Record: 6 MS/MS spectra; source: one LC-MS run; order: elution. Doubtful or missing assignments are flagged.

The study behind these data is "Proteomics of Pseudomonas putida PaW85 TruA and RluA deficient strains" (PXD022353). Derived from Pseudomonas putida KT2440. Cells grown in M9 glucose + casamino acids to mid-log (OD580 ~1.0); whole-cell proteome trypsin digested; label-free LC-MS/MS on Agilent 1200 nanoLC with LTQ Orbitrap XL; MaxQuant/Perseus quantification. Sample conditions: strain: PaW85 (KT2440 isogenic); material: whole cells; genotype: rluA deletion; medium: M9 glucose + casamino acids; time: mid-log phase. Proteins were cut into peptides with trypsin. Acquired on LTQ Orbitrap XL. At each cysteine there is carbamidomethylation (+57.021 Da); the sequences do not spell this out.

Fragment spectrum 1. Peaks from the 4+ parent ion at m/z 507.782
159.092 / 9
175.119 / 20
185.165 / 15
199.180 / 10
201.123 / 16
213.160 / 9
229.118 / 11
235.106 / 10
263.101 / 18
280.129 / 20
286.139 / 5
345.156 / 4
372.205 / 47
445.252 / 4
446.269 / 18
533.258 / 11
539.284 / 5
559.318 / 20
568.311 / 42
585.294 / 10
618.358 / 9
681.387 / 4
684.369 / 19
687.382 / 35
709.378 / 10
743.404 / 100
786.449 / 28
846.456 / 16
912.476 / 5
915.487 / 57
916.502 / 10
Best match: ALREDVLDVAVPMTATVAR at M+1 (strong, 90%)
Theoretical neutral mass: 2026.0881 Da
Intensity explained: 16%
Taxon: Pseudomonas putida
Order not fixed by the main ion series: A1-D5, L7-D8, V9-V11, P12-M13, T14-A15, T16-A18
Labelled peaks:
175.119  y1+
446.269  y4+
585.294  b5+
618.358  y6+
684.369  b6+
846.456  y8+
912.476  b8+

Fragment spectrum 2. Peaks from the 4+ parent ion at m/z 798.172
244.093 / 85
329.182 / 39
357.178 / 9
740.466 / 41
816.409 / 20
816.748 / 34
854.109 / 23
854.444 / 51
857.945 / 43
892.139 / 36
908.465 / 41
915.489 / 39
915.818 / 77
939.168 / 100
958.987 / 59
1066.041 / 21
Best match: AGDIAALIGM(+15.99)KDVTTGDTLCNADKPIILER at M+2 (weak, 60%)
Labelled peaks:
244.093  b3+
329.182  a4+
357.178  b4+
740.466  y6+
857.945  y15++
908.465  y16++
958.987  y17++
1066.041  y19++

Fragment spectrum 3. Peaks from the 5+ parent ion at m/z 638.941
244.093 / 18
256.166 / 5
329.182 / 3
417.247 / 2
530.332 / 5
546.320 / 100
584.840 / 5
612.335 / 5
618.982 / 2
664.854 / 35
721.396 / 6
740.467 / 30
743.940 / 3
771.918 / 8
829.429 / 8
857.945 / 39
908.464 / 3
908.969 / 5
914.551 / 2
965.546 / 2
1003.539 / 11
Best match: AGDIAALIGM(+15.99)KDVTTGDTLCNADKPIILER at M+3 (strong, 90%)
Theoretical neutral mass: 3186.6265 Da
Intensity explained: 58%
Taxon: Pseudomonas putida
Order not fixed by the main ion series: A1-D3, I4-L7, I8-T14, N21-K24, P25-I26, L28-R30
Labelled peaks:
244.093  b3+
256.166  int. IAA
417.247  y3+
530.332  y4+
584.840  y10++
612.335  b7+
664.854  y11++
721.396  y12++
740.467  y6+
771.918  y13++
829.429  y14++
857.945  y15++
908.464  y16++
908.969  y16++ M+1

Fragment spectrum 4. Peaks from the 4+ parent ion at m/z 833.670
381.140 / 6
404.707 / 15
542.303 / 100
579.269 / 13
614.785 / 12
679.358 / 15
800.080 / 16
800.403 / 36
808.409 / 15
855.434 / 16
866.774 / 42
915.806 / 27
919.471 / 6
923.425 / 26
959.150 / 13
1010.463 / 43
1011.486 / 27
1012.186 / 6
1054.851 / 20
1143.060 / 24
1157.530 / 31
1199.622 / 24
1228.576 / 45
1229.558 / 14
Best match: AVEGTEFSILNDAFKGPTLIAFSN(+0.98)EHPGAAAR (strong, 90%)
Theoretical neutral mass: 3330.6521 Da
Intensity explained: 79%
Taxon: Pseudomonas putida
Order not fixed by the main ion series: A1-E6, S8-I9, N11-F14, G16-I20, P27-R32
Labelled peaks:
404.707  y8++
542.303  y6+
579.269  y11++
614.785  y12++
679.358  y7+
800.080  y23+++
808.409  y8+
855.434  y17++
866.774  y25+++
915.806  y26+++
919.471  y18++
923.425  y9+
1010.463  y10+
1143.060  y22++
1157.530  y11+
1199.622  y23++
1228.576  y12+

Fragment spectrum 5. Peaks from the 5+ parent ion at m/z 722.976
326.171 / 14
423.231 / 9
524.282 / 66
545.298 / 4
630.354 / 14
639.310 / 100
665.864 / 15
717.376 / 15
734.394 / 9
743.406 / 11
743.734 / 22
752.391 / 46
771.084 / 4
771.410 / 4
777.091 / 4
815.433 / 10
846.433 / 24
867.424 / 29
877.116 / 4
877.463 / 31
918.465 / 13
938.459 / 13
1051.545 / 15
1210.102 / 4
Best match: LDPLGLWQRPAPVDLSINHYGLTNADLDTTFR at M+2 (weak, 50%)
Labelled peaks:
326.171  b3+
423.231  y3+
524.282  y4+
639.310  y5+
734.394  y6-H2O+
752.391  y6+
771.410  b14-NH3++
867.424  y7+
938.459  y8+

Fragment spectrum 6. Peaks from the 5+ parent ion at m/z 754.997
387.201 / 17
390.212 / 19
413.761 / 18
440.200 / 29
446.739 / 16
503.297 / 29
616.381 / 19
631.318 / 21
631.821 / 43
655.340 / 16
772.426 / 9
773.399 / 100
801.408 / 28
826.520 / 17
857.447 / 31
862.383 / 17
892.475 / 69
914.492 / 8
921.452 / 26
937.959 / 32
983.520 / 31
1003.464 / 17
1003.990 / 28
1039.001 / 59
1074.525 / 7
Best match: EVQAGHLRPEDITPGLLQTCLATGDLPLPDLCIR at M+2 (weak, 55%); else EVQ(+0.98)AGHLRPEDITPGLLQTCLATGDLPLPDLCIR at M+1 (very weak, 5%)
Labelled peaks (best match):
387.201  y6++
773.399  y6+
857.447  b16++
983.520  y8+